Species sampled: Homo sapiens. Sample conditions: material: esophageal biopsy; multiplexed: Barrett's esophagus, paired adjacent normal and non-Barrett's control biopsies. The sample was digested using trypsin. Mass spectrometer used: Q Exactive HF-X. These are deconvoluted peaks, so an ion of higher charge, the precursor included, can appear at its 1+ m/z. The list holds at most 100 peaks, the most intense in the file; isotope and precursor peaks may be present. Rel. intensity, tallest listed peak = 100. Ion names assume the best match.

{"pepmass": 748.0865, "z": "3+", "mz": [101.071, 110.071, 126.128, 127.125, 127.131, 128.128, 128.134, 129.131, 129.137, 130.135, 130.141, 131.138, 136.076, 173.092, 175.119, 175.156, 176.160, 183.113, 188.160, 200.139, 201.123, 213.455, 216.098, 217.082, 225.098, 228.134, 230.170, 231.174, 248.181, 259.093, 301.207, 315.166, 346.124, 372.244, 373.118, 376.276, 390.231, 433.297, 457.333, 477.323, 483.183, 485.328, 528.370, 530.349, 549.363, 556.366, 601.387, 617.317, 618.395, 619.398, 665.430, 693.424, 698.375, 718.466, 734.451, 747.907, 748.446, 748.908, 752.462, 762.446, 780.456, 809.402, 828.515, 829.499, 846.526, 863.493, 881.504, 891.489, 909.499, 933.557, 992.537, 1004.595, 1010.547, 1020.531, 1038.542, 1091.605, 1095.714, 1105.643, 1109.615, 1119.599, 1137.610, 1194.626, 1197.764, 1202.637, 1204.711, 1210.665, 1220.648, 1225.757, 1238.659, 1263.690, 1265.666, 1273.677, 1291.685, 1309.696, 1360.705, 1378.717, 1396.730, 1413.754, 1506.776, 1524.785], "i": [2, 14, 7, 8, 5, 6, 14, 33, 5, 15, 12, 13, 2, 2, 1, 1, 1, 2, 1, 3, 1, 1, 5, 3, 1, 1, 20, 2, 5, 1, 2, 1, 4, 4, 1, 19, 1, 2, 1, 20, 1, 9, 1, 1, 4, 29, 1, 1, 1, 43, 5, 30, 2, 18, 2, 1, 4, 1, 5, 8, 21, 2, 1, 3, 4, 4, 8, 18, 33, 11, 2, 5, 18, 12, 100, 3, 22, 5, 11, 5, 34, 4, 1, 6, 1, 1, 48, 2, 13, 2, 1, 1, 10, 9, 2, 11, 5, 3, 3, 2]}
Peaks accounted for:
y1: 376.276
y2: 477.323
y4: 619.398
y5: 718.466
y6: 846.526
y7: 933.557
y8: 1004.595
y9: 1105.643
y10: 1204.711
b1: 301.207
b2: 372.244
b3: 485.328
b4: 556.366
b5: 693.424
b6: 780.456
b7: 909.499
b8: 1038.542
b9: 1137.610
b10: 1238.659
b11: 1309.696
b12: 1396.730
b13: 1524.785
y3-H2O: 530.349
y4-H2O: 601.387
y6-H2O: 828.515
y6-NH3: 829.499
b6-H2O: 762.446
b7-H2O: 891.489
b8-H2O: 1020.531
b9-H2O: 1119.599
b10-H2O: 1220.648
b11-H2O: 1291.685
b12-H2O: 1378.717
b13-H2O: 1506.776
a3: 457.333
a4: 528.370
a5: 665.430
a6: 752.462
a7: 881.504
a8: 1010.547
a9: 1109.615
a10: 1210.665
TA internal: 173.092
VT-H2O internal: 183.113
QV-CO internal: 200.139
VT internal: 201.123
SQ internal: 216.098
SE internal: 217.082
HS internal: 225.098
QV internal: 228.134
EE internal: 259.093
SQV internal: 315.166
SEE internal: 346.124
HSEE internal: 483.183
imm(Q): 101.071
imm(H): 110.071
cleaved tag: 230.170
tag reporter: 126.128
tag reporter: 127.125
tag reporter: 127.131
tag reporter: 128.128
tag reporter: 128.134
tag reporter: 129.131
tag reporter: 129.137
tag reporter: 130.135
tag reporter: 130.141
tag reporter: 131.138
cleaved tag 13C: 231.174
Best hit: [TMT6plex]-AALAHSEEVTASQVAATK[TMT6plex]
ID confidence: 0.99
Alternative assignments: -
Mods: a TMT 6/10/11-plex tag on the N-terminus and a TMT 6/10/11-plex tag on K18
Formula: C91[13C]8H166N24[15N]2O32
Monoisotopic mass: 2241.2371 Da
Backbone bonds with an ion: 16 of 17
Protein: Plectin (PLEC, Q15149)
Protein positions: 2744-2761
Order not shown by the fragments: none